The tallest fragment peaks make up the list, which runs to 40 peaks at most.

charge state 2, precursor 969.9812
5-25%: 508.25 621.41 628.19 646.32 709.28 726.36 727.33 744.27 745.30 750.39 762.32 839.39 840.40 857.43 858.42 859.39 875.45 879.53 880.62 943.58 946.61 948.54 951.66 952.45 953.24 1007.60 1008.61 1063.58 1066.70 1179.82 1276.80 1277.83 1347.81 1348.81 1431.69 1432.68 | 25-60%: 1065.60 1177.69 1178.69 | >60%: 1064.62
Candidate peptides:
1) SNSSSEAVLGQEELSAQAK[Label:2H(4)], very high
Modified residues: a SILAC label on K19 | Molecular formula: C78H127[2H]4N23O34 | Calculated mass: 1937.9480 Da | Precursor error: -0.1 ppm | Organism: Homo sapiens | Order taken from the database: S1-E6, S15-K19
Peak annotations:
508.25  y5
621.41  y6
750.39  y7
879.53  y8
1007.60  y9
1064.62  y10
1177.69  y11
1276.80  y12
1347.81  y13
762.32  b8
875.45  b9
1431.69  b14
646.32  b7-17
744.27  b8-18
745.30  b8-17
857.43  b9-18
858.42  b9-17
859.39  b9-17 13C
880.62  y8 13C
1008.61  y9 13C
1065.60  y10 13C
1178.69  y11 13C
1277.83  y12 13C
1348.81  y13 13C
1432.68  b14 13C

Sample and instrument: The biological material was derived from Homo sapiens. Sample details: strain: Flp-In T-REx 293; material: cells; time: 3 h induction. Proteins were digested with trypsin. MS used: LTQ Orbitrap Elite. Fragment masses are of low resolution, good to about 0.5 m/z.